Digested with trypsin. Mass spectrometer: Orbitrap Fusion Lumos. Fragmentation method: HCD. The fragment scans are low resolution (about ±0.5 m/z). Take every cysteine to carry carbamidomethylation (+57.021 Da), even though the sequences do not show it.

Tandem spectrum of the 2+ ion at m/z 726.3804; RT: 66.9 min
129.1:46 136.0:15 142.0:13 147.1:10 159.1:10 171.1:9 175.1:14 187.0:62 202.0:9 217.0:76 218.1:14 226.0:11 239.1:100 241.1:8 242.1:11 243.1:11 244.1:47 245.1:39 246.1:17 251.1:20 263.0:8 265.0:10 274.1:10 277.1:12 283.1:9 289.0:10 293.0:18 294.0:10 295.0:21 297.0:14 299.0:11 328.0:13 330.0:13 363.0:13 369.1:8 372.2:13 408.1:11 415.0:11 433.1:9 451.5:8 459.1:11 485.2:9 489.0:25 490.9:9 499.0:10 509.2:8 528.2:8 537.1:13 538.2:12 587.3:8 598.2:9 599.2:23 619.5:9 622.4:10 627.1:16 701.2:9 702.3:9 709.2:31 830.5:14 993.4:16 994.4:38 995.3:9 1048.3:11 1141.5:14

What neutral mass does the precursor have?
The m/z less the proton mass (1.00728), all multiplied by 2, is 1450.746 Da.

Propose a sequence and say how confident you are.
DVPFYESELKPK
Confidence: very strong, 99%

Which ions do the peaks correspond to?
y1-H2O: 129.1
Y immonium: 136.0
y1: 147.1
a2: 187.0
y2-H2O: 226.0
y2: 244.1
y3: 372.2
b4: 459.1
y4: 485.2
y10^2: 619.5
b5: 622.4
y6: 701.2
y7: 830.5
y8: 993.4

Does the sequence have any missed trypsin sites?
The peptide contains none.

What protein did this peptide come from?
Uncharacterized protein ORF68 (ORF68, F1D190, Vibrio phage), residues 272 to 283.

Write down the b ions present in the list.
b4 and b5.